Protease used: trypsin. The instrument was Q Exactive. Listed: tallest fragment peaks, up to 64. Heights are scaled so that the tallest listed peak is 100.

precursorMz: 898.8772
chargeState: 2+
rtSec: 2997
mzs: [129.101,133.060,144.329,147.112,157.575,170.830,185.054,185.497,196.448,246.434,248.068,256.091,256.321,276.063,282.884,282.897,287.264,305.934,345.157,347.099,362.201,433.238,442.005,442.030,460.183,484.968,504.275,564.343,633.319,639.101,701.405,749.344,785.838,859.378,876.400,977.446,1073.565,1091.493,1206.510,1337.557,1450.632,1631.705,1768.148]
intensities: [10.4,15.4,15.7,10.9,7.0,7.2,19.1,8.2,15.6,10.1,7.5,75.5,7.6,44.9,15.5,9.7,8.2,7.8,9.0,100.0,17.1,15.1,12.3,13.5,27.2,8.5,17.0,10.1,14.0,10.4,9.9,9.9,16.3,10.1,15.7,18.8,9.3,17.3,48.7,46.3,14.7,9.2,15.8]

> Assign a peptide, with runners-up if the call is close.
DC[Carbamidomethyl]ALMDNTQDEAASQK
Posterior probability: 0.99
Next best: none

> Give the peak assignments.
{"129.10": "y1-H2O", "147.11": "y1", "248.07": "a2", "276.06": "b2", "345.16": "internal C[Carbamidomethyl]AL", "347.10": "b3", "362.20": "y3", "433.24": "y4", "460.18": "b4", "504.28": "y5", "633.32": "y6", "859.38": "y8-NH3", "876.40": "y8", "977.45": "y9", "1091.49": "y10", "1206.51": "y11", "1337.56": "y12", "1450.63": "y13"}

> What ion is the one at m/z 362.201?
m/z 362.201, ion y3, the last 3 residues (SQK), charge 1+.

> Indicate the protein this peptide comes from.
poly(ADP-ribose) glycohydrolase (PARG, A0A671Y3X9), residues 48 to 63.

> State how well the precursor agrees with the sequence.
Against the calculated m/z of 898.8749, the error is +2.5 ppm.